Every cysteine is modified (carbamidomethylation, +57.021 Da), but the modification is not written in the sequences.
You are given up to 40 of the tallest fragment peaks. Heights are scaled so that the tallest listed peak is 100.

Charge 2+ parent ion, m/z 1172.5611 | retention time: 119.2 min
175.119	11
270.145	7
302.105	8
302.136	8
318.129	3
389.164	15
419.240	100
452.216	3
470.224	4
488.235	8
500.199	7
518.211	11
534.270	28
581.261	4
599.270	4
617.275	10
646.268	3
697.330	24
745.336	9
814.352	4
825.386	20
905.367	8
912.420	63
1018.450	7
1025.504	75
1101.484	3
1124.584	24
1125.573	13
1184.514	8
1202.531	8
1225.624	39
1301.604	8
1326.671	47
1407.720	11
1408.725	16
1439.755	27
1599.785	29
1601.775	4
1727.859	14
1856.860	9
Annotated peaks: 175.119 = y1 +R, 419.240 = y3 +PF, 534.270 = y4 +D, 697.330 = y5 +Y, 825.386 = y6 +Q, 912.420 = y7 +S, 1025.504 = y8 +L, 1124.584 = y9 +V, 1225.624 = y10 +T, 1326.671 = y11 +T, 1439.755 = y12 +L, 1599.785 = y13 +C, 488.235 = b5, 617.275 = b6 +E, 745.336 = b7 +Q, 905.367 = b8 +C, 1018.450 = b9 +L, 270.145 = b3-H2O, 470.224 = b5-H2O, 599.270 = b6-H2O, 1101.484 = b10-H2O, 1202.531 = b11-H2O, 1301.604 = b12-H2O, 302.136 = internal TEA, 318.129 = internal STE, 389.164 = internal STEA
ID: VSTEAEQCLTTVLSQYDPFR [confident, 99%]
Explained intensity: 84%
Cleavages seen: 14 of 19
Observed mass: 2343.108 Da
Order not fixed by the main ion series: V1-A5, P18-F19

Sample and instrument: Biological source: Arabidopsis thaliana. Conditions of this sample: strain: Columbia-0; genotype: wild type. Digest: trypsin. How were the spectra acquired? On Q Exactive HF, using HCD.